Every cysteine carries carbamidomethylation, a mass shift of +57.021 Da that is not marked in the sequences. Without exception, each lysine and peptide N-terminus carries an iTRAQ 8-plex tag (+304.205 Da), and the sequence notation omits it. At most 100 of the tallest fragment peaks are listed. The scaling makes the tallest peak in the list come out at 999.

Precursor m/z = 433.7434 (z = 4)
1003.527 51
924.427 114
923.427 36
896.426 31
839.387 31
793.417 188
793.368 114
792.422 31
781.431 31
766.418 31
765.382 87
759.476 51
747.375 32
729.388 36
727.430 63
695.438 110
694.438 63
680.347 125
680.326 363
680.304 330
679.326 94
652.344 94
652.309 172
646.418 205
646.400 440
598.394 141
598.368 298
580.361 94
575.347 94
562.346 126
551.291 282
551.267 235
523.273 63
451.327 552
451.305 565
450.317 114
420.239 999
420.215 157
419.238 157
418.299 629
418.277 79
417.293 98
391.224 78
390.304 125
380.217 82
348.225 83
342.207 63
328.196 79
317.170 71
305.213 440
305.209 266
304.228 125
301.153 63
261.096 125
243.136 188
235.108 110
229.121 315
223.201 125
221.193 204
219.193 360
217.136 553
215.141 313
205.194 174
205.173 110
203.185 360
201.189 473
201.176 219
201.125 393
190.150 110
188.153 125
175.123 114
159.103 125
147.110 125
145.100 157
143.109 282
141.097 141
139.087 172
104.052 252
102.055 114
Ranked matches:
- DMELMLPFK (very high, 99%)
Modifications: only the fixed ones
Molecular formula: C65[13C]14H130N16[15N]2O20S2
Explained intensity: 24%
Cleavages seen: 7 of 8
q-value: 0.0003
Protein match: Epoxide hydrolase N-terminal domain-containing protein (EPHX1, A0ABI7WRD4)
Measured neutral mass: 1730.944 Da
Peak annotations: 102.055 imm E, 104.052 imm M, 305.213 whole tag, 348.225 y3++, 420.239 b1, 451.327 y1, 551.291 b2, 598.394 y2, 652.344 a3, 680.326 b3, 695.438 y3, 793.417 b4

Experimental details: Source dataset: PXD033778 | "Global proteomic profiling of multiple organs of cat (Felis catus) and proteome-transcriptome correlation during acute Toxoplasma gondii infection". Sample origin: Felis catus. Conditions of this sample: time: 7 days post-infection. Cleaved with trypsin. Source instrument: TripleTOF 5600.